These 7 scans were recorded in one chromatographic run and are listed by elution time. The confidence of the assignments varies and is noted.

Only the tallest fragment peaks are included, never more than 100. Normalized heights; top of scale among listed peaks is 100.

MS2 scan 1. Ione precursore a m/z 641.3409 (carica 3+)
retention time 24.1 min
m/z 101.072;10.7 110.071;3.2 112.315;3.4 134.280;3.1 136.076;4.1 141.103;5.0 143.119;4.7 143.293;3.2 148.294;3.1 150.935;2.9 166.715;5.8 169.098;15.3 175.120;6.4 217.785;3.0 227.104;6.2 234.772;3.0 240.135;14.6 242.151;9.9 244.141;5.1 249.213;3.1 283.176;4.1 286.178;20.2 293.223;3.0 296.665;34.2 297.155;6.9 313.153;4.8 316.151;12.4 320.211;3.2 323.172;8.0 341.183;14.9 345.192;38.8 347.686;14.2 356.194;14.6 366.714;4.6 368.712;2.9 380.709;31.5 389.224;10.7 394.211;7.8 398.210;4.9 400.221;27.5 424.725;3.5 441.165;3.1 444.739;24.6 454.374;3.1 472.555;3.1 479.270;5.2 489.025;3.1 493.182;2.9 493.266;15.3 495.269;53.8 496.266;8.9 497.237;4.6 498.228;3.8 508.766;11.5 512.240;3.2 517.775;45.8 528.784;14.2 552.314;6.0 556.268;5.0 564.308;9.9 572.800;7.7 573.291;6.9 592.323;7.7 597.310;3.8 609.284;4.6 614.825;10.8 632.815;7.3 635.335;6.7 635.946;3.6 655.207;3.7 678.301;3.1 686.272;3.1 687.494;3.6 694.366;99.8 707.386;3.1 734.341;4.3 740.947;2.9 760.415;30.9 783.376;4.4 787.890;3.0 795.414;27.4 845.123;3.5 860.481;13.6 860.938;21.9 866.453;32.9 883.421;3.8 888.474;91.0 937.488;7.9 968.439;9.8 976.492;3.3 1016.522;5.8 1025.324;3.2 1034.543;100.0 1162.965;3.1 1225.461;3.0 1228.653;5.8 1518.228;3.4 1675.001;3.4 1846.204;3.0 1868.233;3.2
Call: RSPPGPPAQPAATPTSPHR [99%]
Assignments: 101.072 imm Q, 110.071 imm H, 141.103 int(PA-CO), 169.098 int(PA), 175.120 y1+, 240.135 int(PAA), 244.141 b2+, 296.665 b6++, 297.155 int(PAQ), 323.172 int(GPPA), 341.183 int(PAAT), 345.192 b7++, 347.686 y6++, 380.709 b8++, 394.211 int(PPAQ), 398.210 y7++, 424.725 y8-H2O++, 444.739 b9++, 493.266 b10++, 495.269 b5+, 496.266 y4+, 508.766 y10-H2O++, 517.775 y10++, 528.784 b11++, 564.308 b12++, 572.800 y11-H2O++, 573.291 y11-NH3++, 592.323 b6+, 597.310 y5+, 614.825 b13++, 635.335 prec-H2O+++, 694.366 y6+, 760.415 b8+, 795.414 y7+, 860.481 a9+, 866.453 y8+, 888.474 b9+, 937.488 y9+, 1016.522 y10-H2O+, 1034.543 y10+, 1228.653 b13+

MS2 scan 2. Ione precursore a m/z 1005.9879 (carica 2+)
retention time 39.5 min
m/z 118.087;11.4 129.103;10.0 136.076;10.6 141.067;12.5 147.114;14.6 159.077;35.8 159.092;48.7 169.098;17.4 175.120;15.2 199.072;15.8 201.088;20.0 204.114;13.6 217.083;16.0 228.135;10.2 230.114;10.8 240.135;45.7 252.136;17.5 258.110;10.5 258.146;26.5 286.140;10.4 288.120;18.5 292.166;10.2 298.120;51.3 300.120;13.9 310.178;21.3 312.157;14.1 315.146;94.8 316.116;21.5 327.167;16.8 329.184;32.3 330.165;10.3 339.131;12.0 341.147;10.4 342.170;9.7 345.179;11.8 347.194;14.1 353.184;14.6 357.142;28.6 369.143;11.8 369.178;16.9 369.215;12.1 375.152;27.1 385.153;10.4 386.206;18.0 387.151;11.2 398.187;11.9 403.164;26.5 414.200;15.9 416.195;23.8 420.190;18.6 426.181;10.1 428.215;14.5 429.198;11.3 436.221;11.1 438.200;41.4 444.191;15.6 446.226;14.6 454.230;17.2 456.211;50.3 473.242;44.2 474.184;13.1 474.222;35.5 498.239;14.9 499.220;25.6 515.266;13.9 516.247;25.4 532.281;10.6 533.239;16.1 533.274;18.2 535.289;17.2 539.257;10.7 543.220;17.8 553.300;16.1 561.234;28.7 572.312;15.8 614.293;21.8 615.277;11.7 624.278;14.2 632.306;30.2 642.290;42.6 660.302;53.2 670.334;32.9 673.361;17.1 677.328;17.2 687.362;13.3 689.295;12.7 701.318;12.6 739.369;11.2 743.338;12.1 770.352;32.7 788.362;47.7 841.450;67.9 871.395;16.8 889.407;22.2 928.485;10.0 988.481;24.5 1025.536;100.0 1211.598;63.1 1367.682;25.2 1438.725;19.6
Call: VSAEN(deam)AAGVGEPSPATVYYK [99%]
Assignments: 129.103 y1-H2O+, 136.076 imm Y, 147.114 y1+, 169.098 b2-H2O+, 228.135 int(AGV), 240.135 b3-H2O+, 258.110 int(N(deam)AA), 258.146 b3+, 286.140 int(VGE), 288.120 int(SAE), 292.166 y2-H2O+, 310.178 y2+, 316.116 int(AEN(deam)), 353.184 int(PSPA), 369.178 b4-H2O+, 369.215 int(PATV), 387.151 int(AEN(deam)A), 454.230 int(PSPAT), 456.211 y3-NH3+, 473.242 y3+, 532.281 int(PATVY), 553.300 int(PSPATV), 572.312 y4+, 673.361 y5+, 701.318 b8+, 841.450 y7+, 928.485 y8+, 1025.536 y9+, 1211.598 y11+, 1367.682 y13+, 1438.725 y14+

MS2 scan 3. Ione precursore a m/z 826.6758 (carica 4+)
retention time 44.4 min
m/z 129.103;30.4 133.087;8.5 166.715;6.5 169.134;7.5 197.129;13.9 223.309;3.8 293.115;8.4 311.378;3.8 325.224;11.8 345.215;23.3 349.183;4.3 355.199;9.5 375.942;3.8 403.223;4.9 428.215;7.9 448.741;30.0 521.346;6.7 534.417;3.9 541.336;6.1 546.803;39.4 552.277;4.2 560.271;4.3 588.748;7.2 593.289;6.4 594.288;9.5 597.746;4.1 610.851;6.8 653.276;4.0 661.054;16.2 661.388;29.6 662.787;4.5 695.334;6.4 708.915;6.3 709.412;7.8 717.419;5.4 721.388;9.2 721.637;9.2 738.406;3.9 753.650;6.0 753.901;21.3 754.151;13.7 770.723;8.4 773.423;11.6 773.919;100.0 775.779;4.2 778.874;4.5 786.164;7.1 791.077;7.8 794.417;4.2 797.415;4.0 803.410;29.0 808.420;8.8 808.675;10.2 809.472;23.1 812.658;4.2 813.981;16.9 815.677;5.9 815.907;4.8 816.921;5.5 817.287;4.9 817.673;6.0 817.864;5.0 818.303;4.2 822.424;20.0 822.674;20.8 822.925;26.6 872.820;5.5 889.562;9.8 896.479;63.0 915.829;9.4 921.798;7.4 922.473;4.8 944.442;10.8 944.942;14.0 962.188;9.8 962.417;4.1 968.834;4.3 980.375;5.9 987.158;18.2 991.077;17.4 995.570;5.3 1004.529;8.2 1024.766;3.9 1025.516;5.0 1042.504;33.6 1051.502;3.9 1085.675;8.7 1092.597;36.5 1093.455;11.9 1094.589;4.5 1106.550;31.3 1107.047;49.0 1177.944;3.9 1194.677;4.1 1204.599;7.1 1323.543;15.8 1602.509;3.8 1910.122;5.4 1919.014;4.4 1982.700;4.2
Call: YEEHEEYITEPEKPIPVKPVPEEPVPTK [99%]
Assignments: 129.103 y1-H2O+, 169.134 int(PV-CO), 197.129 int(PV), 293.115 b2+, 325.224 int(PVK), 345.215 y3+, 355.199 int(PEK), 448.741 y8++, 521.346 int(PVKPV), 541.336 y5+, 546.803 y10++, 588.748 b9-H2O++, 610.851 y11++, 653.276 b10-H2O++, 661.054 y18+++, 661.388 y18+++ iso1, 695.334 b17+++, 708.915 y13++, 709.412 y13++ iso1, 721.388 y25++++, 721.637 y25++++ iso1, 753.650 y26++++, 803.410 b20+++, 813.981 y15++, 822.424 prec-NH3++++, 822.674 prec-NH3++++ iso1, 822.925 prec-NH3++++ iso2, 872.820 y23+++, 896.479 y8+, 915.829 y24+++, 921.798 b23+++, 944.442 b15++, 944.942 b15++ iso1, 980.375 b7+, 987.158 b25+++, 991.077 y18++, 1004.529 y26+++, 1042.504 b17++, 1092.597 y10+, 1093.455 b8+, 1106.550 b18++, 1107.047 b18++ iso1, 1323.543 b10+

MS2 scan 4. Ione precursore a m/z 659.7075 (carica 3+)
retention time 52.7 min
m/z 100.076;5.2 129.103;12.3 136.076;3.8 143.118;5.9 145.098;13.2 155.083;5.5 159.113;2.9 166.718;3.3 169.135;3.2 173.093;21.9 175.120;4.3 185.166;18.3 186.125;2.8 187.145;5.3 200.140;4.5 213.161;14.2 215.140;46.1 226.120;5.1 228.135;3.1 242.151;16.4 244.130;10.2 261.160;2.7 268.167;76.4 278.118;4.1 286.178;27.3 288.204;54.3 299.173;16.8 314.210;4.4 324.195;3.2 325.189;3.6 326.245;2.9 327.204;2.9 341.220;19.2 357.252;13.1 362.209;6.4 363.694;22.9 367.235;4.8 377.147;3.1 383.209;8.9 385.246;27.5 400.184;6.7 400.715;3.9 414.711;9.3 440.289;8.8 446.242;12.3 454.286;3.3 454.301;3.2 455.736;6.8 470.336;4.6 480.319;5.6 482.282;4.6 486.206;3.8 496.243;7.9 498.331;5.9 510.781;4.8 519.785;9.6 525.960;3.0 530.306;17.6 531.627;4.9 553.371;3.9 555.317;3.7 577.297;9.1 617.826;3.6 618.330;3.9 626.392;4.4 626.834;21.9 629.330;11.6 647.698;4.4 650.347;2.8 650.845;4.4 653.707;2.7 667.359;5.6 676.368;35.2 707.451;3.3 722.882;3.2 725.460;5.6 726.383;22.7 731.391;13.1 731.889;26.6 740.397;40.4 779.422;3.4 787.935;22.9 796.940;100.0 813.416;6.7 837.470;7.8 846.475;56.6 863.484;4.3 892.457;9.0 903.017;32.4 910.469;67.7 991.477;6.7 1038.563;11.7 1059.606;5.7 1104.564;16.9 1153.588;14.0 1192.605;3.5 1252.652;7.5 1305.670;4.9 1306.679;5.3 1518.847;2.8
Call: ATLVLQVVDKPSPPQ(deam)DLR [99%]
Assignments: 145.098 a2+, 155.083 b2-H2O+, 173.093 b2+, 175.120 y1+, 185.166 int(LV-CO), 187.145 int(TL-CO), 200.140 int(QV-CO), 213.161 int(LV), 215.140 int(TL), 228.135 int(QV), 242.151 int(LQ), 244.130 int(DK), 268.167 b3-H2O+, 286.178 b3+, 288.204 y2+, 314.210 int(TLV), 326.245 int(LVL), 327.204 int(QVV), 341.220 int(VLQ), 357.252 a4+, 363.694 y6++, 367.235 b4-H2O+, 385.246 b4+, 440.289 int(VLQV), 454.301 int(LVLQ), 455.736 y8++, 470.336 a5+, 480.319 b5-H2O+, 498.331 b5+, 510.781 y9-H2O++, 519.785 y9++, 577.297 y10++, 617.826 y11-H2O++, 618.330 y11-H2O++ iso1, 626.392 b6+, 626.834 y11++, 629.330 y5+, 653.707 prec-H2O+++, 667.359 y12-H2O++, 676.368 y12++, 707.451 b7-H2O+, 725.460 b7+, 726.383 y6+, 731.391 y13-H2O++, 731.889 y13-NH3++, 740.397 y13++, 796.940 y14++, 813.416 y7+, 837.470 y15-H2O++, 846.475 y15++, 892.457 y8-H2O+, 903.017 y16++, 910.469 y8+, 1038.563 y9+, 1153.588 y10+, 1252.652 y11+

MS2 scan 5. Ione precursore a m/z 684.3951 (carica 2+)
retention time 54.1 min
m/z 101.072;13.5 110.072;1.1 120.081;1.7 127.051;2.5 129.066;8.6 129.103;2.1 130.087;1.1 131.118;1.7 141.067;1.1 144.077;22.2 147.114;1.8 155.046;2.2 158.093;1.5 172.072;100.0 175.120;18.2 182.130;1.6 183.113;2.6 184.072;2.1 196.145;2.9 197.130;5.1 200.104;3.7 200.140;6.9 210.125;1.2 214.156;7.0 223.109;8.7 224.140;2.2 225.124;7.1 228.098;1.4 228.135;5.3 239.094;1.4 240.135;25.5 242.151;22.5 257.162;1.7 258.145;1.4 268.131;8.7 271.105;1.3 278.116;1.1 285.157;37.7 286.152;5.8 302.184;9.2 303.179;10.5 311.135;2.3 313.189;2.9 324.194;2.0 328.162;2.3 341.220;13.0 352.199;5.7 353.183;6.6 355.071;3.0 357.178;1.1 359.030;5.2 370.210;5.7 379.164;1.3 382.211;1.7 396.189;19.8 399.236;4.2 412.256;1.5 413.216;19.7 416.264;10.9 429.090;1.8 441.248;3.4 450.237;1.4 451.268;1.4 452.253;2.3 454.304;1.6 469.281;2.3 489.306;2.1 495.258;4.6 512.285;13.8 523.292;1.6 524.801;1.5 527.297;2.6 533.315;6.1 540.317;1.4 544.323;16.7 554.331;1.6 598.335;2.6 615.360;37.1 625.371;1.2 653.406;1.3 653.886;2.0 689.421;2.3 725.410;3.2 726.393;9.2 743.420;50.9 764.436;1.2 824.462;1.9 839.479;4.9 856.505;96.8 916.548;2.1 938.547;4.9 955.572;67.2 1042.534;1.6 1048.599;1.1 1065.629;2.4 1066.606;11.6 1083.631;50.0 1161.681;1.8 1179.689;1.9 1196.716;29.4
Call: (carb)-QIQVLQAQLQR [99%]
Assignments: 101.072 imm Q, 144.077 a1+, 158.093 y1-NH3+, 172.072 b1+, 175.120 y1+, 200.104 int(QA), 200.140 int(QV-CO), 214.156 int(IQ-CO), 228.135 int(QV), 242.151 int(IQ), 257.162 a2+, 268.131 b2-NH3+, 285.157 b2+, 286.152 y2-NH3+, 303.179 y2+, 313.189 int(LQA), 328.162 int(QAQ), 341.220 int(IQV), 370.210 int(QLQ), 396.189 b3-NH3+, 399.236 y3-NH3+, 412.256 int(VLQA), 413.216 b3+, 416.264 y3+, 441.248 int(LQAQ), 454.304 int(IQVL), 469.281 int(QVLQ), 495.258 b4-NH3+, 512.285 b4+, 527.297 y4-NH3+, 544.323 y4+, 598.335 y5-NH3+, 615.360 y5+, 625.371 b5+, 726.393 y6-NH3+, 743.420 y6+, 824.462 b7+, 839.479 y7-NH3+, 856.505 y7+, 938.547 y8-NH3+, 955.572 y8+, 1066.606 y9-NH3+, 1083.631 y9+, 1179.689 y10-NH3+, 1196.716 y10+

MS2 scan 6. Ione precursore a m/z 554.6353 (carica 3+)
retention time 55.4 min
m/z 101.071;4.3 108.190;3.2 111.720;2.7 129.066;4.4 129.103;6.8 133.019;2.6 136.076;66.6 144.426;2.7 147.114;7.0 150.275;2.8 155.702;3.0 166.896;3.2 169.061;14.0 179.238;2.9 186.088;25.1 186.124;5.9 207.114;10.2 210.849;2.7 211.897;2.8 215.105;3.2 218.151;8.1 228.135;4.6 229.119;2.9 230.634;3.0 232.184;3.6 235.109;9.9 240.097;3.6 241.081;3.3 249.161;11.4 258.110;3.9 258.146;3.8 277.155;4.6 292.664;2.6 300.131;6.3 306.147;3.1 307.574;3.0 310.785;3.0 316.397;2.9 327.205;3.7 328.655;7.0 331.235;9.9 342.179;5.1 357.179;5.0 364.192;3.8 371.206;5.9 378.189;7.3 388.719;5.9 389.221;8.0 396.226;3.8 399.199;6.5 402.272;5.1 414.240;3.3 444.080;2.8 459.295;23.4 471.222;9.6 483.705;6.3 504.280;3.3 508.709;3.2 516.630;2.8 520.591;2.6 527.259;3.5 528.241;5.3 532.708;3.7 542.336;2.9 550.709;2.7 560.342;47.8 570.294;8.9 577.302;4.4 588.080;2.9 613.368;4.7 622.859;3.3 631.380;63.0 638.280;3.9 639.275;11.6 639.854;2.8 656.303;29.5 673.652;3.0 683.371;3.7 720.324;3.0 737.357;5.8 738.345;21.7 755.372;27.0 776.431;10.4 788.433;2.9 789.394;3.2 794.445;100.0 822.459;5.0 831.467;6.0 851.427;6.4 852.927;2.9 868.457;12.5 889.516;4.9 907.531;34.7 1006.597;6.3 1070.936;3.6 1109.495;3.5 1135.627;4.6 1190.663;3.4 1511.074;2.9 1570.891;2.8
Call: GQNVQQ(deam)VIYATGALAK [60%]; else GQNVQ(deam)QVIYATGALAK [40%]
Assignments (best match): 101.071 imm Q, 129.066 int(GA), 129.103 y1-H2O+, 136.076 imm Y, 147.114 y1+, 169.061 b2-NH3+, 186.088 b2+, 207.114 int(YA-CO), 218.151 y2+, 228.135 int(VQ), 229.119 int(Q(deam)V), 235.109 int(YA), 249.161 int(IY-CO), 258.110 int(QQ(deam)), 277.155 int(IY), 300.131 b3+, 331.235 y3+, 342.179 int(QNV), 357.179 int(VQQ(deam)), 371.206 a4+, 388.719 y8-H2O++, 399.199 b4+, 402.272 y4+, 459.295 y5+, 471.222 int(NVQQ(deam)), 527.259 b5+, 542.336 y6-H2O+, 560.342 y6+, 613.368 y7-H2O+, 631.380 y7+, 639.275 b6-NH3+, 656.303 b6+, 737.357 b7-H2O+, 738.345 b7-NH3+, 755.372 b7+, 776.431 y8-H2O+, 794.445 y8+, 851.427 b8-NH3+, 868.457 b8+, 889.516 y9-H2O+, 907.531 y9+, 1006.597 y10+

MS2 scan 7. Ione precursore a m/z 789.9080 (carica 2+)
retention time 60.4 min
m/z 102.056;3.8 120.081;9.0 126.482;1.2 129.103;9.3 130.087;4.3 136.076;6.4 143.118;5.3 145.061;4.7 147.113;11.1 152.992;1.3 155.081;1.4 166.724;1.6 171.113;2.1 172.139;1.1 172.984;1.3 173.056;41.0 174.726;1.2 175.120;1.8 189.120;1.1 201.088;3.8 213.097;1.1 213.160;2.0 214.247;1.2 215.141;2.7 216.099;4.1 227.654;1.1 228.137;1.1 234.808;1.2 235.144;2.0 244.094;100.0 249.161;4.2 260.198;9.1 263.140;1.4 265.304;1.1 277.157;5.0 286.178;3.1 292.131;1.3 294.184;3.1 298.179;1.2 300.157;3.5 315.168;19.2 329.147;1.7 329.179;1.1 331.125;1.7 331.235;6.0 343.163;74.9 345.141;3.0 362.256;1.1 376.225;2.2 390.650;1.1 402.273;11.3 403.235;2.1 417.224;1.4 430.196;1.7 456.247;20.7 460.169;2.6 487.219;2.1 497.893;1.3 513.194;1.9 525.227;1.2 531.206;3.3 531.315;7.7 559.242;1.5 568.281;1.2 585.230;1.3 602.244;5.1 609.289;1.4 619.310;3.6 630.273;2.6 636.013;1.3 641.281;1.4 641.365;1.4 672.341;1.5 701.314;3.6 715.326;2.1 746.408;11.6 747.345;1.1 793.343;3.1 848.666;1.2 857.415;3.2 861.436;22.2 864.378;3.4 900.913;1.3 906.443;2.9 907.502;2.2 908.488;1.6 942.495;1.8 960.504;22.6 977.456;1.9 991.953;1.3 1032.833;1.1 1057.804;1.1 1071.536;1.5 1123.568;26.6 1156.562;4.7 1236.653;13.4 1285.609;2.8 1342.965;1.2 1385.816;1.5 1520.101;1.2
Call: (carb)-EAVLYVDSQEAALK [99%]
Assignments: 102.056 imm E, 129.103 y1-H2O+, 130.087 y1-NH3+, 136.076 imm Y, 143.118 int(AV-CO), 145.061 a1+, 147.113 y1+, 171.113 int(AV), 173.056 b1+, 201.088 int(EA), 213.160 int(VL), 216.099 a2+, 235.144 int(YV-CO), 244.094 b2+, 249.161 int(LY-CO), 260.198 y2+, 263.140 int(YV), 277.157 int(LY), 315.168 a3+, 329.147 int(QEA), 331.125 int(DSQ), 331.235 y3+, 343.163 b3+, 345.141 int(SQE), 376.225 int(VLY), 402.273 y4+, 430.196 int(VDSQ), 456.247 b4+, 460.169 int(DSQE), 531.315 y5+, 619.310 b5+, 641.365 y6-H2O+, 746.408 y7+, 861.436 y8+, 942.495 y9-H2O+, 960.504 y9+, 1123.568 y10+, 1236.653 y11+

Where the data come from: The sample is from Homo sapiens. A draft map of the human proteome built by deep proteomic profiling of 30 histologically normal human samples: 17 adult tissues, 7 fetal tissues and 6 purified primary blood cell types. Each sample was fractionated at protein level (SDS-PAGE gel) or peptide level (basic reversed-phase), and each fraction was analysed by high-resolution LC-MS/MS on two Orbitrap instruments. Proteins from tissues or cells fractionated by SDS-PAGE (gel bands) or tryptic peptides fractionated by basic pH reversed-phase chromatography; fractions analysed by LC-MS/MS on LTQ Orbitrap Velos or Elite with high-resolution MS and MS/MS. Sample details: clinical group: histologically normal; time: adult; material: heart; extract: basic reversed-phase peptide fractionation; method: basic reversed-phase fractionation, LTQ Orbitrap Velos; fraction: 23. Proteins were subjected to digestion with trypsin. The experiment used HCD for fragmentation.